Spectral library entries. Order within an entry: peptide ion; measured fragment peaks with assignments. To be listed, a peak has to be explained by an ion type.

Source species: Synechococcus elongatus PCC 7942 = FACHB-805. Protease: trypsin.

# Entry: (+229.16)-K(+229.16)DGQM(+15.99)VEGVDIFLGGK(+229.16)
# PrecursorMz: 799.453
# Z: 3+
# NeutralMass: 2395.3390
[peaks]
120.081 : 28% [imm(F)]
230.170 : 94% [tag ion]
351.731 : 33% [b2(2+)]
376.276 : 24% [y1]
433.297 : 25% [y2]
444.272 : 27% [b4(2+)]
490.319 : 100% [y3]
517.789 : 26% [b5(2+)]
567.325 : 13% [b6(2+)]
603.403 : 68% [y4]
631.845 : 20% [b7(2+)]
660.355 : 22% [b8(2+)]
750.471 : 69% [y5]
767.403 : 61% [b10(2+)]
778.121 : 14% [prec-CH4SO(3+)]
863.556 : 22% [y6]
978.583 : 25% [y7]
1134.677 : 16% [y9]
Estimated confidence: 99%